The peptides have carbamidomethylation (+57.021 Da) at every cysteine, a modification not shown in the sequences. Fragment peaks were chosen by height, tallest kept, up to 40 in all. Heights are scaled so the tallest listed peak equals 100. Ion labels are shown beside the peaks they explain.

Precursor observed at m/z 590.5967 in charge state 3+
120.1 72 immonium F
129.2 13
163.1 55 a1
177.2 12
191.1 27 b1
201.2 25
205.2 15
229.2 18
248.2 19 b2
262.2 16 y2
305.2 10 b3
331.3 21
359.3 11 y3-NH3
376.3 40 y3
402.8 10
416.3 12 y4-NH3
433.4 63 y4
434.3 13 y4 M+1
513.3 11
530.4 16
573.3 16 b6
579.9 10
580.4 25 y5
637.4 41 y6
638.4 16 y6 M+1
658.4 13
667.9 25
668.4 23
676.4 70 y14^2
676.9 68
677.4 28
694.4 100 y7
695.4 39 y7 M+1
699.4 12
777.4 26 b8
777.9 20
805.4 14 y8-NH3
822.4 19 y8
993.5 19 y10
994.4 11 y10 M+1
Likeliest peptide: [+43.0058]-FGGNPGGFGNQGGFGNSR
How sure: fairly confident
Modifications: carbamylation on the N-terminus
Monoisotopic mass: 1768.7666 Da
Matched intensity: 68%
Cleavages seen: 13 of 17
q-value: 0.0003
Organism: Homo sapiens
Measured neutral mass: 1768.768 Da
Order not fixed by the main ion series: P5-G6, G7-F8, G9-N10, S17-R18

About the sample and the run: The sample material stems from Homo sapiens. The peptides come from proteins digested with trypsin. The measurements used Orbitrap Fusion Lumos as the mass spectrometer and HCD for fragmentation. Fragment tolerance: 0.5 m/z.